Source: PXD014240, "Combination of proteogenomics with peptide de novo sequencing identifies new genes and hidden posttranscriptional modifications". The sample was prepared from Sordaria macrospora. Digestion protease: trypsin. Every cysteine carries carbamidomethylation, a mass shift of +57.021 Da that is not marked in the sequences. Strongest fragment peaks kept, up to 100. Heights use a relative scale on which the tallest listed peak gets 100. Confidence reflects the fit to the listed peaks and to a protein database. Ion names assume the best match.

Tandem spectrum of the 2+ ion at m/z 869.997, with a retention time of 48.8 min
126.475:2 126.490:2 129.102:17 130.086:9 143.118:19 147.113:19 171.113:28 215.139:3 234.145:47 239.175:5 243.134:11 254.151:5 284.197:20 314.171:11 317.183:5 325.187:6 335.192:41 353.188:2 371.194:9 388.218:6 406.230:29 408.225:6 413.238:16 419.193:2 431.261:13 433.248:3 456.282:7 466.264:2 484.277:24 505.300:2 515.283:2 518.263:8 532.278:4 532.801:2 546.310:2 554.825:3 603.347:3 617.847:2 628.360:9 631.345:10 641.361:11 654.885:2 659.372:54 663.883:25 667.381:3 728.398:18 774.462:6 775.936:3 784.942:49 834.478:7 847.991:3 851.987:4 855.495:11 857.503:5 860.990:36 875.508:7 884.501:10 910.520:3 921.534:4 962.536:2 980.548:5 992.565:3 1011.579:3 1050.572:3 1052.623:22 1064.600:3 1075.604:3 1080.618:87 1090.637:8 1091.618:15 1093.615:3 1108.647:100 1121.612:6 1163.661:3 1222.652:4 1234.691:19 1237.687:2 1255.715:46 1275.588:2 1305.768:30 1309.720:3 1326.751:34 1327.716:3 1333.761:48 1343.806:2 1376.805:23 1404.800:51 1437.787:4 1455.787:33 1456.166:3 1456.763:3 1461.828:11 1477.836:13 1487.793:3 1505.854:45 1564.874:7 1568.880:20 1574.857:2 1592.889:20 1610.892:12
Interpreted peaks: 147.113 is y_1, 234.145 is y_2, 335.192 is y_3, 406.230 is y_4, 505.300 is y_5, 659.372 is y_7, 855.495 is y_9, 1108.647 is y_11, 554.825 is y_11²⁺, 1255.715 is y_12, 628.360 is y_12²⁺, 1326.751 is y_13, 663.883 is y_13²⁺, 1455.787 is y_14, 1568.880 is y_15, 784.942 is y_15²⁺, 834.478 is y_16²⁺, 171.113 is b_2, 284.197 is b_3, 413.238 is b_4, 484.277 is b_5, 631.345 is b_6, 728.398 is b_7, 884.501 is b_8, 1080.618 is b_10, 1234.691 is b_12, 617.847 is b_12²⁺, 1333.761 is b_13, 667.381 is b_13²⁺, 1404.800 is b_14, 1505.854 is b_15, 1592.889 is b_16, 129.102 is y_1-H2O, 130.086 is y_1-NH3, 317.183 is y_3-H2O, 388.218 is y_4-H2O, 641.361 is y_7-H2O, 1090.637 is y_11-H2O, 1091.618 is y_11-NH3, 546.310 is y_11-NH3²⁺, 1309.720 is y_13-NH3, 1437.787 is y_14-H2O, 775.936 is y_15-H2O²⁺, 466.264 is b_5-H2O, 1574.857 is b_16-H2O, 143.118 is a_2, 456.282 is a_5, 603.347 is a_6, 1052.623 is a_10, 1305.768 is a_13, 1376.805 is a_14, 1564.874 is a_16, 860.990 is precursor-H2O²⁺, 215.139 is internal IE-CO, 243.134 is internal IE, 254.151 is internal VPG, 314.171 is internal IEA, 325.187 is internal PGVA
Proposed sequence: AVIEAFPRPVPGVATSK
Assignment confidence: very high
Modifications: none
Formula: C80H131N21O22
Bonds covered: 14 of 16
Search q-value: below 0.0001
Protein's organism: Sordaria macrospora
Neutral mass: 1737.979 Da
Residues the ladder does not order: P9-V10, P11-G12